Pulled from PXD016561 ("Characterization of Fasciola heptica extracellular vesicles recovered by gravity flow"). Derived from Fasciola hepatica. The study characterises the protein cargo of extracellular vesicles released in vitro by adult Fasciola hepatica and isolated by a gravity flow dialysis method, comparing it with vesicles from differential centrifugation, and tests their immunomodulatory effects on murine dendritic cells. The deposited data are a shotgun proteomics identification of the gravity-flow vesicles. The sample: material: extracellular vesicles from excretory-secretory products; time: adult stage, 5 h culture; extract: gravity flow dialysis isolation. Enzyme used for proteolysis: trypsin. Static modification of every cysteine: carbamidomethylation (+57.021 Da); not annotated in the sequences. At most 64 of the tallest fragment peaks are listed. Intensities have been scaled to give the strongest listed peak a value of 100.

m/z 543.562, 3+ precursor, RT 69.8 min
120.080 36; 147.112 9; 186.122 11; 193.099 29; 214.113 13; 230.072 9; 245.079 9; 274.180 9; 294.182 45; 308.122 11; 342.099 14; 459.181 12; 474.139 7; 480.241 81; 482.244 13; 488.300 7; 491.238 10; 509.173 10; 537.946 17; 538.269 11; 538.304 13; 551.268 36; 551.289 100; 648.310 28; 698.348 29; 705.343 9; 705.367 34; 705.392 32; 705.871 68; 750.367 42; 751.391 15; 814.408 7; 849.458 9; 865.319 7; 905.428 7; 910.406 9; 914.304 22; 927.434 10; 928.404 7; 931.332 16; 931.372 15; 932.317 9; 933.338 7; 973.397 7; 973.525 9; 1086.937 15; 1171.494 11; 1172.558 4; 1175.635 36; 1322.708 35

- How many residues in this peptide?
  Residue count: 14.

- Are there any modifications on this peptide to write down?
  No, none to report.

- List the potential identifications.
  #1 NVDEDEDNFAGEFK, probability 0.99

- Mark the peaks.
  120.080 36 immonium F; 147.112 9 y1+; 186.122 11 a2+; 193.099 29 ?; 214.113 13 ?; 230.072 9 ?; 245.079 9 ?; 274.180 9 ?; 294.182 45 y2+; 308.122 11 ?; 342.099 14 ?; 459.181 12 ?; 474.139 7 ?; 480.241 81 y4+; 482.244 13 ?; 488.300 7 ?; 491.238 10 ?; 509.173 10 ?; 537.946 17 ?; 538.269 11 ?; 538.304 13 ?; 551.268 36 ?; 551.289 100 y5+; 648.310 28 ?; 698.348 29 y6+; 705.343 9 ?; 705.367 34 ?; 705.392 32 ?; 705.871 68 ?; 750.367 42 ?; 751.391 15 ?; 814.408 7 ?; 849.458 9 ?; 865.319 7 ?; 905.428 7 ?; 910.406 9 y8-NH3+; 914.304 22 b8-NH3+; 927.434 10 y8+; 928.404 7 ?; 931.332 16 b8+; 931.372 15 ?; 932.317 9 ?; 933.338 7 ?; 973.397 7 ?; 973.525 9 ?; 1086.937 15 ?; 1171.494 11 y10+; 1172.558 4 ?; 1175.635 36 ?; 1322.708 35 ?

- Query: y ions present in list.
  y1, y2, y4, y5, y6, y8 and y10.